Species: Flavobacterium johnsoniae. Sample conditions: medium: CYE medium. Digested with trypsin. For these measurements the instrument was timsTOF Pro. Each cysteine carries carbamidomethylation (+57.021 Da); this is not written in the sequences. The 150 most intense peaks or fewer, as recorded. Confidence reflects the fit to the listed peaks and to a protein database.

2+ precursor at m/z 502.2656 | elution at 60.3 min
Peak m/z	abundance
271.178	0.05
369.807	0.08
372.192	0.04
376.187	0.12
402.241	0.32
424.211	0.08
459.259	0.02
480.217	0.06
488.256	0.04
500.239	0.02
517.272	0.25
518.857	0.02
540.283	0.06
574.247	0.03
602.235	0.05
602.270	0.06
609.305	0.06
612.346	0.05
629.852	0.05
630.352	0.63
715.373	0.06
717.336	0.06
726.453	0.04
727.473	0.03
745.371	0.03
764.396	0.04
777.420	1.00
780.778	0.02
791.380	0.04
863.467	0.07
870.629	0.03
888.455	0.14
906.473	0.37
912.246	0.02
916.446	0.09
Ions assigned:
m/z 271.178: y2-NH3
m/z 402.241: y3
m/z 500.239: y4-NH3
m/z 517.272: y4
m/z 602.270: b5
m/z 612.346: y5-H2O
m/z 630.352: y5
m/z 777.420: y6
m/z 888.455: y7-H2O
m/z 906.473: y7
Putative IDs:
1. PEFIDNIR (99%)
Molecular formula: C45H70N12O14 | Calculated mass: 1002.5134 Da | Bond coverage: 5 of 7 | Precursor neutral mass: 1002.517 Da | Termini: one end was not made by the enzyme | Stretches of unproven order: N6-R8